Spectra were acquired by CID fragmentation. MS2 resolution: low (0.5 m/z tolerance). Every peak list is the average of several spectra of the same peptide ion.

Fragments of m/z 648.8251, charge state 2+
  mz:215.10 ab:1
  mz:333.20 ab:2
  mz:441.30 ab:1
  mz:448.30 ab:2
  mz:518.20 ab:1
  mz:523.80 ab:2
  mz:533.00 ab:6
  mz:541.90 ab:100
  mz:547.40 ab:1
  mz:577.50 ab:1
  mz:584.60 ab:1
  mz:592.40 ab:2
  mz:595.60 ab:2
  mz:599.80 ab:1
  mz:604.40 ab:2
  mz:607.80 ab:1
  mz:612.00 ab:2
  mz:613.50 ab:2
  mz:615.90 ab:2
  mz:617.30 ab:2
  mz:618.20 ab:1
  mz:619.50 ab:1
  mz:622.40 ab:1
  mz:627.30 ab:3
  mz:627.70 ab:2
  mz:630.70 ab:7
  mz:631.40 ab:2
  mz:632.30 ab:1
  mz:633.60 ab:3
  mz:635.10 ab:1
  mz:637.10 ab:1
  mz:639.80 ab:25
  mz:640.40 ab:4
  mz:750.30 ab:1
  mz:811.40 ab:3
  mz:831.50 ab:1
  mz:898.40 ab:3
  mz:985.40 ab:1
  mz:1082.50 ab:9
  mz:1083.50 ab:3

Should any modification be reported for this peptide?
Negative.

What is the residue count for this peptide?
The peptide is 12 residues long.

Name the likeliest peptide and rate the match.
LTPSSYTVDSAR
Match probability: 0.99

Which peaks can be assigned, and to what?
- y3+, 333.20
- y4+, 448.30
- y10-H2O++, 533.00
- y10++, 541.90
- precursor-H2O++, 639.80
- y7+, 811.40
- y8+, 898.40
- y10+, 1082.50
- y10+ 13C, 1083.50

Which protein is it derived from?
Alpha-1,2-galactosyltransferase gmh3 (gmh3, Q10359), residues 206 to 217.

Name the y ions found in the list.
y3, y4, y7, y8 and y10.